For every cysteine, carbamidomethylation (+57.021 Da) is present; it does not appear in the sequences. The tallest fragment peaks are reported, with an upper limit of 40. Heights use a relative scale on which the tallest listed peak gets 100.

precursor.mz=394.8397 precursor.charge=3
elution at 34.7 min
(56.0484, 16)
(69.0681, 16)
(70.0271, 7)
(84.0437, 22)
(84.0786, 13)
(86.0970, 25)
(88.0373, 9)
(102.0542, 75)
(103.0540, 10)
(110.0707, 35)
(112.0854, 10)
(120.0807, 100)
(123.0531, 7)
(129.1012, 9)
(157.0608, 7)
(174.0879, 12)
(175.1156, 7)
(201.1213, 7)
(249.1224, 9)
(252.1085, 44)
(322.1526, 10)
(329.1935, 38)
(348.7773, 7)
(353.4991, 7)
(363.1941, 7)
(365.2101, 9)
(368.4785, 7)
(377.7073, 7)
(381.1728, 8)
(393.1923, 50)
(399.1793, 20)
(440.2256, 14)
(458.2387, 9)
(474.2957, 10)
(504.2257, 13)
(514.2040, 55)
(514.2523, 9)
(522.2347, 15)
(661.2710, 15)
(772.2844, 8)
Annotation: 175.1156 -> y1 | 322.1526 -> y2 | 393.1923 -> y3 | 522.2347 -> y4 | 252.1085 -> b2 | 399.1793 -> b3 | 514.2040 -> b4 | 661.2710 -> b5 | 329.1935 -> y3-CH4SO | 504.2257 -> y4-H2O | 381.1728 -> b3-H2O | 84.0437 -> imm E-H2O | 102.0542 -> imm E | 110.0707 -> imm H | 112.0854 -> imm R-NH3 | 120.0807 -> imm F
Proposed sequence: HNFDFEAM[+15.9949]R (prob. 99%)
Calculated mass: 1181.4924 Da; Precursor error: +4.1 ppm; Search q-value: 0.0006; From protein: Copper-containing nitrite reductase (aniA, I3R6L2); Taxon: Haloferax mediterranei; Measured neutral mass: 1181.497 Da

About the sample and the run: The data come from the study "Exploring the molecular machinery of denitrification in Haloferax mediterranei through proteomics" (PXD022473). The sample originates from Haloferax mediterranei ATCC 33500. Sample details: strain: R-4 (ATCC 33500); material: membrane fraction (detergent micelles); genotype: wild type; treatment: anaerobic with 50 mM nitrate (denitrifying); time: 6 days anaerobic incubation; medium: 20% salt water with 0.5% yeast extract; extract: Triton X-100 solubilised membrane proteins; method: reversed-phase peptide LC, positive ESI QTOF, Auto MS/MS. Digested with trypsin. Ions fragmented via CID.